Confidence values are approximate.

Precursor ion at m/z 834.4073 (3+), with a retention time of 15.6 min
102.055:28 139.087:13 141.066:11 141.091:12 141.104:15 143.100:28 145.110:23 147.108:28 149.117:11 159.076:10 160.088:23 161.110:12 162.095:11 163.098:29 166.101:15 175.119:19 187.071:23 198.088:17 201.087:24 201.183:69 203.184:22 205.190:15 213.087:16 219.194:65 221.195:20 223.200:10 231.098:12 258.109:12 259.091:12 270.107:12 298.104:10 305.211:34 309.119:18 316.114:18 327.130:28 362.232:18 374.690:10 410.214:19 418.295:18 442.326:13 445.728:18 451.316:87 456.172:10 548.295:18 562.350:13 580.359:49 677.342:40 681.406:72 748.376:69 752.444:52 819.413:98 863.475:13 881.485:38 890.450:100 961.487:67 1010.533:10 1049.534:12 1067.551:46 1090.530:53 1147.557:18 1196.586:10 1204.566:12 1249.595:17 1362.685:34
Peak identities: [(451.316, "y1"), (580.359, "y2"), (681.406, "y3"), (752.444, "y4"), (881.485, "y5"), (1010.533, "y6"), (1067.551, "y7"), (1196.586, "y8"), (362.232, "b1"), (548.295, "b3"), (677.342, "b4"), (748.376, "b5"), (819.413, "b6"), (890.450, "b7"), (961.487, "b8"), (1090.530, "b9"), (1147.557, "b10"), (1204.566, "b11"), (562.350, "y2-H2O"), (863.475, "y5-H2O"), (1049.534, "y7-H2O"), (141.066, "int GT-H2O"), (159.076, "int GT"), (187.071, "int GE"), (201.087, "int EA"), (213.087, "int TE-H2O"), (231.098, "int TE"), (258.109, "int AEG"), (259.091, "int EE"), (298.104, "int GEE-H2O"), (316.114, "int GEE"), (102.055, "immonium E"), (305.211, "tag ion")]
Call: (+304.21)-GGEEAAAAEGGTEGEEATEK(+304.21)
Confidence: 99%
Calculated monoisotopic mass: 2500.2026 Da
Matched intensity: 63%
Protein match: Si:ch211-137a8.4 (A0A3Q1GQ58)
Neutral mass: 2500.200 Da
Order taken from the database: G2-E3

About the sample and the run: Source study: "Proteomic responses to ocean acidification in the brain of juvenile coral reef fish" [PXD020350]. The material is from Acanthochromis polyacanthus. The study examines how elevated CO2 (short-term, long-term developmental and inter-generational exposure) affects the brain proteome of 5-week-old juvenile spiny damselfish whose parents were either behaviourally sensitive or tolerant to elevated CO2. Pools of three brains per treatment and parental phenotype were labelled with iTRAQ 8-plex, giving two experiments (two family lines) each mixing four CO2 treatments for two parental phenotypes. Sample details: material: whole brain; time: juvenile, 5 weeks old; extract: protein, tryptic peptides, SCX fractionated; mixed channels: control and elevated CO2 (short-term, long-term, inter-generational) for sensitive and tolerant parental phenotypes. Digestion was done with trypsin. Run on Q Exactive HF.